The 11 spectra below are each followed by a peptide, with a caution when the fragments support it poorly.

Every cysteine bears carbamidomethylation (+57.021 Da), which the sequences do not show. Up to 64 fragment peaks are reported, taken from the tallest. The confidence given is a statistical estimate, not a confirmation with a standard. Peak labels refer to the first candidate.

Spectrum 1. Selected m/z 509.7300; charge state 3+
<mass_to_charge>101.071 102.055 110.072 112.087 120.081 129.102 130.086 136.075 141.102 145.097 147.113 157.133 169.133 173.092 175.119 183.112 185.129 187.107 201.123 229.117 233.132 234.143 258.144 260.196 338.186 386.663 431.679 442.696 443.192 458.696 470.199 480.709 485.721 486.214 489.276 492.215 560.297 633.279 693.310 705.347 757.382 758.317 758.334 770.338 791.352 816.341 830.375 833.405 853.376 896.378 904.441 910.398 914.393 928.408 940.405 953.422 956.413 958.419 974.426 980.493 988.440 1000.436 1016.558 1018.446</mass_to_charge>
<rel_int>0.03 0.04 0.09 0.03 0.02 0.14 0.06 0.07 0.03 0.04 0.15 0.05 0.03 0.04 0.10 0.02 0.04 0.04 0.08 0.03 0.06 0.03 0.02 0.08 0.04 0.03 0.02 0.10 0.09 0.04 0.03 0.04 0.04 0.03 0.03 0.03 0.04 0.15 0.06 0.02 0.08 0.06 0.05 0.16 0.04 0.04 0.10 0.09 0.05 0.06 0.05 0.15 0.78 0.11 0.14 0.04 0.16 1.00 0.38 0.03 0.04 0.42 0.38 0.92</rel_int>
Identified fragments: none
Rank 1: none found

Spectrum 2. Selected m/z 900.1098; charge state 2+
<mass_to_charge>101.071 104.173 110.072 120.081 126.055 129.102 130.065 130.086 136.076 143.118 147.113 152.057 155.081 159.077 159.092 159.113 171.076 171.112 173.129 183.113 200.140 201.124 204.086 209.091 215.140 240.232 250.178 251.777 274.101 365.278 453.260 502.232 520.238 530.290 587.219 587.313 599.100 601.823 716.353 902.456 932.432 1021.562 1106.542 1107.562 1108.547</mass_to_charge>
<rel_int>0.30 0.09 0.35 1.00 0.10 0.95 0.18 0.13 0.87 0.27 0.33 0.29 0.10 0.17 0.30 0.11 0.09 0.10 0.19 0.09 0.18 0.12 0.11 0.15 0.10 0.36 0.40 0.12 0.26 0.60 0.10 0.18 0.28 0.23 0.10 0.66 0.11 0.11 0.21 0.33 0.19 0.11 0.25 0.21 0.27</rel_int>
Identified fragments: none
Rank 1: not identified

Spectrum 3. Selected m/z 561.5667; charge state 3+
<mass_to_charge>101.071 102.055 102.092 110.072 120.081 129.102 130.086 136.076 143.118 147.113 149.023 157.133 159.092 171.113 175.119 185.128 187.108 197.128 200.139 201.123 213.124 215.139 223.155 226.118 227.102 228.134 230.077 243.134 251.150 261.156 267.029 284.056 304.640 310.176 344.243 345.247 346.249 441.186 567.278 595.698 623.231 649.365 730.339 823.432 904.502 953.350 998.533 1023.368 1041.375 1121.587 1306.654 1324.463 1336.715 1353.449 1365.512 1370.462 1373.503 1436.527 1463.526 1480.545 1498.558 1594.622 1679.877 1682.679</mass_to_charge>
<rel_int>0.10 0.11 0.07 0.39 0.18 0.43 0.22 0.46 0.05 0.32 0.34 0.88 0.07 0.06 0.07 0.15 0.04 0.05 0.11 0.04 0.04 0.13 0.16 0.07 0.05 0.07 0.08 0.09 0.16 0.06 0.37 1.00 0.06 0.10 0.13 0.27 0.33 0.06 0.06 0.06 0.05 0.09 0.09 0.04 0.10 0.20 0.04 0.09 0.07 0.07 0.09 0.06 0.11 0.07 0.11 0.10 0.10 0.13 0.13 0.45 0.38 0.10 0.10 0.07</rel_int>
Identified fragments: none
Rank 1: no reliable match

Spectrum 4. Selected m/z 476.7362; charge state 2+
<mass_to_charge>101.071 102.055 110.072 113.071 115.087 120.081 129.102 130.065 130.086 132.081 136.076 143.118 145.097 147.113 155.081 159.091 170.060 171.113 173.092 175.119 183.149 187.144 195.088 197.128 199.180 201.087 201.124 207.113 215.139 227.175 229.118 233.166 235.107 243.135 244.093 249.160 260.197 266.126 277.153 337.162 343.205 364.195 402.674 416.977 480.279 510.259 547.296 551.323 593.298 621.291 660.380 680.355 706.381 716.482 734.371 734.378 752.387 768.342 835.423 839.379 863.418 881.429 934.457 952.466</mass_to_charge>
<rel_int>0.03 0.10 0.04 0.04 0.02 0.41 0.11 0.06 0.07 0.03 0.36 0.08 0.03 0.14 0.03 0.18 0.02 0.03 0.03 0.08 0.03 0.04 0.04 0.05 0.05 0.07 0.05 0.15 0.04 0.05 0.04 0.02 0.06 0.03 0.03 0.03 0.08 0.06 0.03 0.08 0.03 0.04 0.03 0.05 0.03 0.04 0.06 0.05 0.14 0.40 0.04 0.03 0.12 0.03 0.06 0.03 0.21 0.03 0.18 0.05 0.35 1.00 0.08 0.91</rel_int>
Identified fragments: none
Rank 1: no peptide assigned

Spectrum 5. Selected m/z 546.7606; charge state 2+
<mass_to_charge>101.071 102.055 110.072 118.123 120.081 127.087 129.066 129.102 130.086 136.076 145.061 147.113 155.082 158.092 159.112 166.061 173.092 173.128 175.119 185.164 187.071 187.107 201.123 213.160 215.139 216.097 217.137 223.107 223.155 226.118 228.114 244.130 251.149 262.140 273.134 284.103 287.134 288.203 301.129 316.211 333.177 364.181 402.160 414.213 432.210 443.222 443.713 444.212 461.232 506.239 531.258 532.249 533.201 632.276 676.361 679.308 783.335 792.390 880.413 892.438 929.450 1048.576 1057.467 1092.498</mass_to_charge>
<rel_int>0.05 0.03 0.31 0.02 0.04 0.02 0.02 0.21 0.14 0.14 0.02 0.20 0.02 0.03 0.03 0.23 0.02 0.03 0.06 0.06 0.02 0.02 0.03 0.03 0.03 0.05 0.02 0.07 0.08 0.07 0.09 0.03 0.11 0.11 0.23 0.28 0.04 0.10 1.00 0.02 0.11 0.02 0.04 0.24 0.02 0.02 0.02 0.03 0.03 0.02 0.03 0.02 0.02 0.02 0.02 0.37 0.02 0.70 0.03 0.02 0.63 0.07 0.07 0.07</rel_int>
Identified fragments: none
Rank 1: not identified

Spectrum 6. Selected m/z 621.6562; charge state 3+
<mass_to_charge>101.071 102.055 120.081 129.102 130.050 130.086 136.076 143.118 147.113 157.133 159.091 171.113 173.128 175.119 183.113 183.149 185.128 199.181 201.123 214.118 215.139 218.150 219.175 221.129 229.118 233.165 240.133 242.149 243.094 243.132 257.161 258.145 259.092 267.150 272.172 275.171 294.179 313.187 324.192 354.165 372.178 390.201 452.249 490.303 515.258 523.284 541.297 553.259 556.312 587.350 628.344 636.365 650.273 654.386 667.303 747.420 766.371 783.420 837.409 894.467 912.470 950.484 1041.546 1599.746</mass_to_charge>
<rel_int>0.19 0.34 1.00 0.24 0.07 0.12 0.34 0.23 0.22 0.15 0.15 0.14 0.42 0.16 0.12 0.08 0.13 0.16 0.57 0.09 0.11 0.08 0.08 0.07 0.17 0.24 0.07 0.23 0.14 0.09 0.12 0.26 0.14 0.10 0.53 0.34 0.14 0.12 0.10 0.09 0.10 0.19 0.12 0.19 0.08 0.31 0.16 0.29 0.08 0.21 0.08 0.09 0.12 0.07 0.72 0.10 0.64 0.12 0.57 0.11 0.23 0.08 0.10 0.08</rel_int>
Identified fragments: none
Rank 1: unassigned

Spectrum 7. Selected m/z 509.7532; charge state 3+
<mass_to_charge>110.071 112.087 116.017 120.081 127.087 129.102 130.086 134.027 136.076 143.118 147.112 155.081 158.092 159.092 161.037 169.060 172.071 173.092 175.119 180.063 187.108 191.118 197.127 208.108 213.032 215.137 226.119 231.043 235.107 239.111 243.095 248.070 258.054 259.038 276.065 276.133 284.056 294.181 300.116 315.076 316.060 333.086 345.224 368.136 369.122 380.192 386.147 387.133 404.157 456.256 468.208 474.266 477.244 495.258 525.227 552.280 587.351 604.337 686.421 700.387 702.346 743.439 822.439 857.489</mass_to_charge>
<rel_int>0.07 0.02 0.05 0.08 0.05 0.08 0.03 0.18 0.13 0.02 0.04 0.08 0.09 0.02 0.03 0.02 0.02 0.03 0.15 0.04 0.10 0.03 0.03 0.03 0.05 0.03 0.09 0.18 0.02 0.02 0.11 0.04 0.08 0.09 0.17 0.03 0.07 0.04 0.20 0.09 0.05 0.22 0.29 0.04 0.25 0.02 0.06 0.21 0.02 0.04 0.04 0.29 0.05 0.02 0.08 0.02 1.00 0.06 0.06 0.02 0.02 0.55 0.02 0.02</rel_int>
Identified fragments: none
Rank 1: no reliable match

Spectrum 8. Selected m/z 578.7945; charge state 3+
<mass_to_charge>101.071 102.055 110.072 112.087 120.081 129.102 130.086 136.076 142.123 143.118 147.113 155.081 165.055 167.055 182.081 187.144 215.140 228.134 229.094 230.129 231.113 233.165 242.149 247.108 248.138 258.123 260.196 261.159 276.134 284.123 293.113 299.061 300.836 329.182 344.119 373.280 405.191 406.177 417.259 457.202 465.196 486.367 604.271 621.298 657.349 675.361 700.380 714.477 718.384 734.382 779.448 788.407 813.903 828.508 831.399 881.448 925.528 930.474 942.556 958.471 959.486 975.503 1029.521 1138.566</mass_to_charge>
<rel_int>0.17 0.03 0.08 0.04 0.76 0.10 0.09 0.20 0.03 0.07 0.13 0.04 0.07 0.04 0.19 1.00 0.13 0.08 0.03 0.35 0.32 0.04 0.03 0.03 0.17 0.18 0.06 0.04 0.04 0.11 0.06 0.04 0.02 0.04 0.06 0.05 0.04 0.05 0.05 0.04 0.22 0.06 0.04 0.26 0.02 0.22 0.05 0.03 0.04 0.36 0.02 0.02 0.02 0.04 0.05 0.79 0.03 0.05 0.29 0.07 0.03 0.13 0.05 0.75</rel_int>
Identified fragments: none
Rank 1: no confident match

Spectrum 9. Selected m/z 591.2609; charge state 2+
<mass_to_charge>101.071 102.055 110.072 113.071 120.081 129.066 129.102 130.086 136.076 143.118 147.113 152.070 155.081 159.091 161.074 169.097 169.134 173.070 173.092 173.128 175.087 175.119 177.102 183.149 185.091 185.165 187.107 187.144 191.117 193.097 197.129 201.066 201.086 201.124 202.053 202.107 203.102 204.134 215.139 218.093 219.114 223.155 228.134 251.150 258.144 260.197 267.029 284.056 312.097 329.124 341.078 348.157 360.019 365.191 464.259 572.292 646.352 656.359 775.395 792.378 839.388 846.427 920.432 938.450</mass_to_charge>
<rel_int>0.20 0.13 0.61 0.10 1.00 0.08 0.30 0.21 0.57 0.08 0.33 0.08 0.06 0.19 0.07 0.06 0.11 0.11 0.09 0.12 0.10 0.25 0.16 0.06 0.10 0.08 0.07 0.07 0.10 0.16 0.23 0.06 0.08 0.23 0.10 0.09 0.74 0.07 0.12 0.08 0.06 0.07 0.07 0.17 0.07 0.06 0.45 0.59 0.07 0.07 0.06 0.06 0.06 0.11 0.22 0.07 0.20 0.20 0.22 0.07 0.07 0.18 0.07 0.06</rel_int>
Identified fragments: none
Rank 1: no reliable match

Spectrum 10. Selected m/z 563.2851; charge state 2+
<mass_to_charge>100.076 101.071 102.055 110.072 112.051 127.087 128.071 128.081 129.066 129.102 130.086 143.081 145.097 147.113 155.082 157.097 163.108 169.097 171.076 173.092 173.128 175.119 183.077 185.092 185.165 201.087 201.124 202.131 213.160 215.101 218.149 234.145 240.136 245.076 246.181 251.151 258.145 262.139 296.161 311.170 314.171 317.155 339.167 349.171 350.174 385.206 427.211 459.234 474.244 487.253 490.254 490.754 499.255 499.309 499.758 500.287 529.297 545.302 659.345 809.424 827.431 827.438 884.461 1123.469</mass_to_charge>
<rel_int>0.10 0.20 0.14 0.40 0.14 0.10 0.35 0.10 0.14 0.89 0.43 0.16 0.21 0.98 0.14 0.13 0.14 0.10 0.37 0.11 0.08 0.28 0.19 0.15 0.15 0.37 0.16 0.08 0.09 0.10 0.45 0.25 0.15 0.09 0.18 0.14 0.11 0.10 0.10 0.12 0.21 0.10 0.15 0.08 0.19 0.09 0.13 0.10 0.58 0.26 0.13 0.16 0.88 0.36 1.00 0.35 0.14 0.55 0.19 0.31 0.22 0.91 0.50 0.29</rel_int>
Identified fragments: none
Rank 1: no peptide assigned

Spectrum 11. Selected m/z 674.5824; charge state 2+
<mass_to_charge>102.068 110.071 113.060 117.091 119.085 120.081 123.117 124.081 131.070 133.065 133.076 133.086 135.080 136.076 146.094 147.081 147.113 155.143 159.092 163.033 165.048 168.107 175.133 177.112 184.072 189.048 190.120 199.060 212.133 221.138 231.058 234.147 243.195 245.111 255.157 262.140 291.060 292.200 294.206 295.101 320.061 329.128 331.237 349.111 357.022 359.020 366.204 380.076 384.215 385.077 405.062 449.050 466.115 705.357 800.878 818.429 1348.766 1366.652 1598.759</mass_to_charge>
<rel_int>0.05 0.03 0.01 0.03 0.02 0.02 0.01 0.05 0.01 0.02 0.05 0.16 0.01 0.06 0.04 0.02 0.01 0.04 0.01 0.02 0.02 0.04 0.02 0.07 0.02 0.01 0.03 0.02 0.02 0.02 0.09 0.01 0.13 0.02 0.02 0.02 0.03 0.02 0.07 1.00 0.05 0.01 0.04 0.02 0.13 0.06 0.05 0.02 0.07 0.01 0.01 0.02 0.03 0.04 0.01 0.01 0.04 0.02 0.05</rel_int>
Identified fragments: none
Rank 1: not identified

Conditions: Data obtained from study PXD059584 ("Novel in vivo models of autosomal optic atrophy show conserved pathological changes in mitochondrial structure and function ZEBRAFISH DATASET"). The sample is from Danio rerio. Proteins were proteolysed with trypsin. What were the spectra measured on? Q Exactive. The peak lists were processed by MaxQuant, which moves fragments of known charge to their 1+ m/z.